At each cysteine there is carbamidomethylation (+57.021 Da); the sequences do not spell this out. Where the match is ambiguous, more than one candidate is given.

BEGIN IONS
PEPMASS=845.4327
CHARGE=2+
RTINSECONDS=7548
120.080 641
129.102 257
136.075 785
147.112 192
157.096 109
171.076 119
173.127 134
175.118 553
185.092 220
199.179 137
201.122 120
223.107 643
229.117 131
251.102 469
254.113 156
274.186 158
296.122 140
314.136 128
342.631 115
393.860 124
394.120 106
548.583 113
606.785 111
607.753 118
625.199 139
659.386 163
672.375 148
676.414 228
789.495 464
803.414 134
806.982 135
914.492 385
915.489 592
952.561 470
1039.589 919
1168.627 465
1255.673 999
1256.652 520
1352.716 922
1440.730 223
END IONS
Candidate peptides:
#1 SYSPSESYIQLFLR - 0.90
Calculated monoisotopic mass: 1688.8410 Da
Intensity explained: 66%
Bonds covered: 9 of 13
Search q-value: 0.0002
Source protein: CD109 (MEDL_27544, A0A8S3RZA6)
Measured neutral mass: 1688.851 Da
Stretches of unproven order: S1-Y2, Q10-L13
Fragment assignments:
120.080  F immonium
136.075  Y immonium
157.096  int(SP-CO)
175.118  y1
185.092  int(SP)
223.107  a2
251.102  b2
296.122  int(PSE-H2O)
314.136  int(PSE)
659.386  y5-NH3
676.414  y5
789.495  y6
952.561  y7
1039.589  y8
1168.627  y9
1255.673  y10
1352.716  y11

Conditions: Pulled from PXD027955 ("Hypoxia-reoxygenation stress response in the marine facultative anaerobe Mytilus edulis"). The sample is from Mytilus edulis. Recorded for this sample: material: digestive gland mitochondria; extract: phosphoprotein enrichment; treatment: normoxic control. Proteins were subjected to digestion with trypsin. MS instrument: Q Exactive.